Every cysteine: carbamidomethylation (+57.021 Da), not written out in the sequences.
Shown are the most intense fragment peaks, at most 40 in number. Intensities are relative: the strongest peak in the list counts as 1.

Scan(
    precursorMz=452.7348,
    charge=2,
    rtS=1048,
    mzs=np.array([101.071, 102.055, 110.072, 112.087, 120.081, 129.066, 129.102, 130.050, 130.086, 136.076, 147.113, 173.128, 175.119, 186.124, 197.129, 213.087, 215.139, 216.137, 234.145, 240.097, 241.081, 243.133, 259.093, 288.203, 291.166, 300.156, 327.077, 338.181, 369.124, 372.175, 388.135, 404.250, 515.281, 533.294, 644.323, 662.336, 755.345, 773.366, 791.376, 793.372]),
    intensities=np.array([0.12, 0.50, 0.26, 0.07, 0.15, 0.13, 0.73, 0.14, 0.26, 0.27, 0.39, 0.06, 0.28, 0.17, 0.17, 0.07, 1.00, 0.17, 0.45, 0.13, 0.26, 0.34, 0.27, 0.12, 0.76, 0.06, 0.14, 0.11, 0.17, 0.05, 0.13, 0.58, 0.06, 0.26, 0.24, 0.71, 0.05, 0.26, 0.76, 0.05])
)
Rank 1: LET(fo)IEGSK (80%) / LET(fo)EIGSK (10%)
The peaks leave doubt about the order of one residue pair.
Measured neutral mass: 903.455 Da
Annotation under the best match: {"147.113": "y1", "234.145": "y2", "291.166": "y3", "533.294": "y5", "662.336": "y6", "791.376": "y7", "243.133": "b2", "372.175": "b3", "129.102": "y1-H2O", "130.086": "y1-NH3", "216.137": "y2-H2O", "515.281": "y5-H2O", "644.323": "y6-H2O", "773.366": "y7-H2O", "215.139": "a2", "241.081": "ET(fo)-H2O internal", "259.093": "ET(fo) internal", "300.156": "IEG internal", "102.055": "imm(E)"}

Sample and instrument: Enzyme used for proteolysis: trypsin. The spectra come from Q Exactive HF, and fragmentation was by HCD.